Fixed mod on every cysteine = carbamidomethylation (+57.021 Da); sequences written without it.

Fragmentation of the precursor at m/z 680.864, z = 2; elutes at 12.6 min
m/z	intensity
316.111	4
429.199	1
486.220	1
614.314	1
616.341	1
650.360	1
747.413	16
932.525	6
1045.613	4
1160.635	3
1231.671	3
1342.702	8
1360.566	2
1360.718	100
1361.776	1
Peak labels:
mz,ion
650.360,y(5)
747.413,y(6)
932.525,y(8)
1045.613,y(9)
1160.635,y(10)
1231.671,y(11)
616.341,y(11)++
316.111,b(3)
429.199,b(4)
486.220,b(5)
614.314,b(6)
1360.718,precursor
Best match: EADIGKPQIAYR [99%]
Mods: none; Intensity explained: 92%; Source protein: Elongation factor G (fusA, B2UMU2); Precursor neutral mass: 1359.713 Da; Peptide ends: one end was not made by the enzyme

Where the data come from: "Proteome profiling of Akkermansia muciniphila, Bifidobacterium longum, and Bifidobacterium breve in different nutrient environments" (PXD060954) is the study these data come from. The sample derives from Akkermansia muciniphila ATCC BAA-835. The sample: strain: ATCC BAA-835; treatment: monoculture; medium: BHI base medium; material: cell pellet; time: 24 h. The peptides come from proteins digested with trypsin. Acquired on timsTOF Pro.